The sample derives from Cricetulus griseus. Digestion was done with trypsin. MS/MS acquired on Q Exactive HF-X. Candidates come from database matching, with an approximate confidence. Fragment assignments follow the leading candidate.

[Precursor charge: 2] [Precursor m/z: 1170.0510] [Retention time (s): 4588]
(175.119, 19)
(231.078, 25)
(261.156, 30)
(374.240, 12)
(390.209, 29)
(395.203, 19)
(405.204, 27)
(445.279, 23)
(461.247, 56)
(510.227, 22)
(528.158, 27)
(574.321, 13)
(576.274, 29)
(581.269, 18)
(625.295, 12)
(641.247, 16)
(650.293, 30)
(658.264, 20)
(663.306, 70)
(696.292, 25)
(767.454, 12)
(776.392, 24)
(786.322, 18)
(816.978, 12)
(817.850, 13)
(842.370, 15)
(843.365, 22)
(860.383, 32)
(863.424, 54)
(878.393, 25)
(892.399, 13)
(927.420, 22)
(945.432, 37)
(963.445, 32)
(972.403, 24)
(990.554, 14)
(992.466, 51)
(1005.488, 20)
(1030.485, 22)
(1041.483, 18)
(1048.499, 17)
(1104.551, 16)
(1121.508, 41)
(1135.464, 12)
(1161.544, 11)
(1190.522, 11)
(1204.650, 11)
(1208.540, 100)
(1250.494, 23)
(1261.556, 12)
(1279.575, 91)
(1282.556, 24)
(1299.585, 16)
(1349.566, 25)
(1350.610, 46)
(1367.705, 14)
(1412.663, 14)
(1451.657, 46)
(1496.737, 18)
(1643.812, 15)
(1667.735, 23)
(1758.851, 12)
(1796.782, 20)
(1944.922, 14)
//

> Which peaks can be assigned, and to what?
y2 +NK at 261.156; y3 +I at 374.240; y4 +A at 445.279; y5 +E at 574.321; y9 at 990.554; y11 +N[+0.9840]V at 1204.650; y12 +Y at 1367.705; y13 +E at 1496.737; y14 +F at 1643.812; y15 +D at 1758.851; y17 +DA at 1944.922; y18(2+) +H at 1041.483; b4 at 395.203; b5 +D at 510.227; b6 +A at 581.269; b7 +D at 696.292; b8 +F at 843.365; b9 +E at 972.403; b10 +Y at 1135.464; b11 +N[+0.9840] at 1250.494; b12 +V at 1349.566; b15-H2O(2+) at 817.850; precursor-NH3(2+) at 1161.544

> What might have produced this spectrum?
TGVHDADFEYN[+0.9840]VTTTLEAINK
Estimated confidence: 99%

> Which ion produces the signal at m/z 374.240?
m/z 374.240 is assigned as y3, that is, the last 3 residues (INK), charge 1+.

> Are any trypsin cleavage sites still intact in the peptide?
No, none.